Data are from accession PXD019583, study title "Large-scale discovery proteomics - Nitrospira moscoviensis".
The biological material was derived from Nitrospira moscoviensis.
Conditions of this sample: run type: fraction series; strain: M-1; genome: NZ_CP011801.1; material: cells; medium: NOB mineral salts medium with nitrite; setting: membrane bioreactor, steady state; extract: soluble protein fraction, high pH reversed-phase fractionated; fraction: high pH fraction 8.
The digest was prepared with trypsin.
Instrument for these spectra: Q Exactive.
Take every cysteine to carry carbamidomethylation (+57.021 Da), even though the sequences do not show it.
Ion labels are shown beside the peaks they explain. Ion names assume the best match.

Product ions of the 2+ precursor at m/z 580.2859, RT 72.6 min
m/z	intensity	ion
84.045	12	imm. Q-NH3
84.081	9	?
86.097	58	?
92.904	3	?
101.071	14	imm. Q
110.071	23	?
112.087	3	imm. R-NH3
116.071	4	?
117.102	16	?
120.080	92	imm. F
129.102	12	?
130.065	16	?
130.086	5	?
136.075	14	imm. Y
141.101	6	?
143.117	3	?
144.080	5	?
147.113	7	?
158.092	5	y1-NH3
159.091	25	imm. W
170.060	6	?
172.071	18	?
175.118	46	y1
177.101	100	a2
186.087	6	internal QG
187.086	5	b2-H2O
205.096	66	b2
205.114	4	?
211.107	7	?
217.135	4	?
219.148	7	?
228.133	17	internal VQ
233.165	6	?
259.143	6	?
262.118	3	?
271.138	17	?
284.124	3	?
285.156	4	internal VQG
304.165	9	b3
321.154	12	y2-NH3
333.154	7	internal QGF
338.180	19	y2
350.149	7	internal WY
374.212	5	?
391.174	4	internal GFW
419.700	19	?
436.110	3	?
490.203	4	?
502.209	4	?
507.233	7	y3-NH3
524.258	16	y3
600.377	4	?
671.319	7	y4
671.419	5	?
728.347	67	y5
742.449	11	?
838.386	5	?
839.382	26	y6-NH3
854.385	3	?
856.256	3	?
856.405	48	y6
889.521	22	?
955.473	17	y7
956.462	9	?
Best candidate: GFVQGFWYR
Est. probability: 0.99
PTMs: none; Mass error: -3.3 ppm; Cleavages seen: 7 of 8; From protein: Uncharacterized protein (NITMOv2_3097, A0A0K2GEW9); Residues: 213-221; Protein's organism: Nitrospira moscoviensis; Order taken from the database: G1-F2
Apparently also in the isolation window: NGVFAALLAQR (2+, m/z 580.33): 172.071 b2, 271.138 b3, 374.212 y3, 600.377 y5, 671.419 y6, 742.449 y7, 889.521 y8